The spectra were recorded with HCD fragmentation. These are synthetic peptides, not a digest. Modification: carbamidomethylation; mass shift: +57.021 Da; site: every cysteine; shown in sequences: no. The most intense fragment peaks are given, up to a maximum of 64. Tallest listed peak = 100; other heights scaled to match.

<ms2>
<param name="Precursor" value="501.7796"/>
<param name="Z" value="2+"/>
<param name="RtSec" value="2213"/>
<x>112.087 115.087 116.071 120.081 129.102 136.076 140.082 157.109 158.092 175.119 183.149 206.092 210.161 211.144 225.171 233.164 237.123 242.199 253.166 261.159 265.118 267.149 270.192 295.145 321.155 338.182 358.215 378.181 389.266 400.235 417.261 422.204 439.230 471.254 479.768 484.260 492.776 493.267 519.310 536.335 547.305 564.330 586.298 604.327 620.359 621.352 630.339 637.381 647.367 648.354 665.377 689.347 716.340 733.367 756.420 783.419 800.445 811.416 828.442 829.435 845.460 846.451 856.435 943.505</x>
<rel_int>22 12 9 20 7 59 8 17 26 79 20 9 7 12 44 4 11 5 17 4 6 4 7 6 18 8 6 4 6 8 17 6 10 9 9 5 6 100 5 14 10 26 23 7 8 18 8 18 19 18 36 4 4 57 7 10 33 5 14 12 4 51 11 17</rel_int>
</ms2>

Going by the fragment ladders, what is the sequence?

At charge 2+, a precursor m/z of 501.7796 gives a neutral mass of 1001.545 Da.

y ladder from the C-terminus, baseline water + proton = 19.018:
y1 175.119: +156.101 = R
y2 338.182: +163.063 = Y
y3 439.230: +101.048 = T
y4 586.298: +147.068 = F
y5 733.367: +147.069 = F
y6 846.451: +113.084 = L/I
Remaining mass between the last y ion and MH+: 156.10 = R

b series, N-terminal end first, starting from the mass of a proton (1.007):
b2 270.192: +269.185 = a gap, perhaps L/I + R
b3 417.261: +147.069 = F
b4 564.330: +147.069 = F
b5 665.377: +101.047 = T
b6 828.442: +163.065 = Y
From: last b ion; to: whole peptide (MH+ - H2O); difference: 156.10 = R

Assigned peptide RLFFTYR, theoretical mass 1001.545 Da. The mass differences alone cannot distinguish L from I.

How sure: 99%
Matched peaks: 112.09 [imm. R-NH3], 120.08 [imm. F], 136.08 [imm. Y], 157.11 [y1-H2O], 158.09 [y1-NH3], 175.12 [y1], 233.16 [int LF-CO], 237.12 [int TY-CO], 242.20 [a2], 253.17 [b2-NH3], 261.16 [int LF], 265.12 [int TY], 267.15 [int FF-CO], 270.19 [b2], 295.15 [int FF], 321.16 [y2-NH3], 338.18 [y2], 389.27 [a3], 400.24 [b3-NH3], 417.26 [b3], 422.20 [y3-NH3], 439.23 [y3], 492.78 [precursor-H2O++], 493.27 [precursor-NH3++], 536.34 [a4], 547.31 [b4-NH3], 564.33 [b4], 586.30 [y4], 637.38 [a5], 647.37 [b5-H2O], 648.35 [b5-NH3], 665.38 [b5], 716.34 [y5-NH3], 733.37 [y5], 800.45 [a6], 811.42 [b6-NH3], 828.44 [b6], 846.45 [y6]